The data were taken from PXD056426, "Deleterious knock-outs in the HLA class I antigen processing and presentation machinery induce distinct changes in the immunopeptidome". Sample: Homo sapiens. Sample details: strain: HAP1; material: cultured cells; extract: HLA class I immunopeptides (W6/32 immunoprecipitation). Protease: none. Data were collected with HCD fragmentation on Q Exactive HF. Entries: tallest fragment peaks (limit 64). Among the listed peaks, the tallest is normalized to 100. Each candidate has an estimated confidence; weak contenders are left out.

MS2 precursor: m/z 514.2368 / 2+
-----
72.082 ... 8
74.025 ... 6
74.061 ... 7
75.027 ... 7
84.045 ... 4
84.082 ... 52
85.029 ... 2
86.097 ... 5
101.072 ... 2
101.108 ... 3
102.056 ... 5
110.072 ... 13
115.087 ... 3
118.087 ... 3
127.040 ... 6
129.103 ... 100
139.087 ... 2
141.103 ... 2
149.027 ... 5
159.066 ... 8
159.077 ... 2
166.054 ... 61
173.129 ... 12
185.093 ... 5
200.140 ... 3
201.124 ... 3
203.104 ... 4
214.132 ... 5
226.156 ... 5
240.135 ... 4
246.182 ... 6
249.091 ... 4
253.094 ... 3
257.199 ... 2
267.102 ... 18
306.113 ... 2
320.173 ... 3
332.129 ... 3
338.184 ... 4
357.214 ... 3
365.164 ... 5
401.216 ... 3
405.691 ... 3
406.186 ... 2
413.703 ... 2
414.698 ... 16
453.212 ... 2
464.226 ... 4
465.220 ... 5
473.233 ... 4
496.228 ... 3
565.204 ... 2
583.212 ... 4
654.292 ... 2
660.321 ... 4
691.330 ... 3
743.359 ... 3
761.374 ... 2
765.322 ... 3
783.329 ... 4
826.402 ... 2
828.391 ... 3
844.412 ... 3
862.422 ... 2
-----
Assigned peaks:
* 166.054 = y1+ +M[Oxidation]
* 267.102 = y2+ +T
* 357.214 = b3+ +KLD
* 660.321 = b6+ +SSE
* 761.374 = b7+ +T
* 862.422 = b8+ +T
* 203.104 = y2-CH4SO+
* 249.091 = y2-H2O+
* 743.359 = b7-H2O+
* 844.412 = b8-H2O+
* 101.108 = a1+
* 74.061 = imm. T
* 84.045 = imm. E-H2O
* 84.082 = imm. K-NH3
* 86.097 = imm. L/I
* 102.056 = imm. E
Rank 1: KLDSSETTM[Oxidation], confident
Mods: oxidation on M9
Formula: C40H70N10O19S
Share of listed intensity explained: 37%
From protein: SUMO-activating enzyme subunit 1 (SAE1, Q9UBE0)
Observed mass: 1026.459 Da
Stretches of unproven order: K1-D3, S4-E6
Probably mixed in: SLHDNSEKV (2+, m/z 514.76): y1+ 118.087, b2+ 201.124, y2+ 246.182, b3+ 338.184, b4+ 453.212, y6+ 691.330, b7+ 783.329, y7+ 828.391